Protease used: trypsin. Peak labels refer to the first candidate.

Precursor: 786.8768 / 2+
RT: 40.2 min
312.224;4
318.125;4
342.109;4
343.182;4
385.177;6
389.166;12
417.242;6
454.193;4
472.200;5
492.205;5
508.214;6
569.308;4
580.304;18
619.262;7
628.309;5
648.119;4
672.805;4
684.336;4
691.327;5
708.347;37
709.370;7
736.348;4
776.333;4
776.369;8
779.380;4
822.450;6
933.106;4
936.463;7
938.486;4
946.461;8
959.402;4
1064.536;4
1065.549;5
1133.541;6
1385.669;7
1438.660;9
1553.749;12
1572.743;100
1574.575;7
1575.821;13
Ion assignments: 318.125 [b3]; 389.166 [b4]; 417.242 [y4]; 472.200 [b5-H2O]; 580.304 [y5]; 619.262 [b6-H2O]; 628.309 [y11²⁺]; 684.336 [y12-NH3²⁺]; 691.327 [y6-NH3]; 708.347 [y6]; 736.348 [y13²⁺]; 936.463 [y8]; 1065.549 [y9-H2O]; 1572.743 [p]
Leading candidate: TSEATFDIQYGNVK
Confidence in the match: probable
Runners-up: -
Monoisotopic mass: 1571.7468 Da
Error: -4.9 ppm
Explained intensity: 59%
Backbone bonds with an ion: 7 of 13
Observed mass: 1571.739 Da
Residues the ladder does not order: S2-E3, T5-F6, D7-I8, G11-K14